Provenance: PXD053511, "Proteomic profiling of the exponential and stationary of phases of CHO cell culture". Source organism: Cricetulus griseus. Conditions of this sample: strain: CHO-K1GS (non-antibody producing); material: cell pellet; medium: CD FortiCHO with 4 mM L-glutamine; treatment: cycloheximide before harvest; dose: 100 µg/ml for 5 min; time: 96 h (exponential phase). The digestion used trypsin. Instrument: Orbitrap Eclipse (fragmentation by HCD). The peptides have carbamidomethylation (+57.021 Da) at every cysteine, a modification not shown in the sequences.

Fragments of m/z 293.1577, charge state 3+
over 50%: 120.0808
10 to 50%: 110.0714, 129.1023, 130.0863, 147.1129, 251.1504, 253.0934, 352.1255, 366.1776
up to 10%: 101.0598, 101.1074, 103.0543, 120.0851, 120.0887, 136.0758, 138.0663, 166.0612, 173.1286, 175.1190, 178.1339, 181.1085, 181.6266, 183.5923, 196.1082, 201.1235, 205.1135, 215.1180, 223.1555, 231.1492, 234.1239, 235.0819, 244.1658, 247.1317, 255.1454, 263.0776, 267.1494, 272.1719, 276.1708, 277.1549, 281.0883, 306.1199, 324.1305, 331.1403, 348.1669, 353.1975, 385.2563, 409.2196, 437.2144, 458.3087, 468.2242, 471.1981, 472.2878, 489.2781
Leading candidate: LHDAFFK
Posterior probability: 90%
Modifications: none
Chemical formula: C43H60N10O10
Calculated monoisotopic mass: 876.4494 Da
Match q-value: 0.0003
Measured neutral mass: 876.451 Da
Stretches of unproven order: L1-H2
Marked peaks: imm. F = 120.0808, b3 = 366.1776, b2 = 251.1504, y1-H2O = 129.1023, y1 = 147.1129, y1-NH3 = 130.0863, HD internal = 253.0934, imm. H = 110.0714, b3-H2O = 348.1669, b4 = 437.2144, HDA internal = 324.1305, a2 = 223.1555, y2-H2O = 276.1708, b3 2+ = 183.5923, a4 = 409.2196, y2-NH3 = 277.1549, imm. K = 101.1074, HDAF internal = 471.1981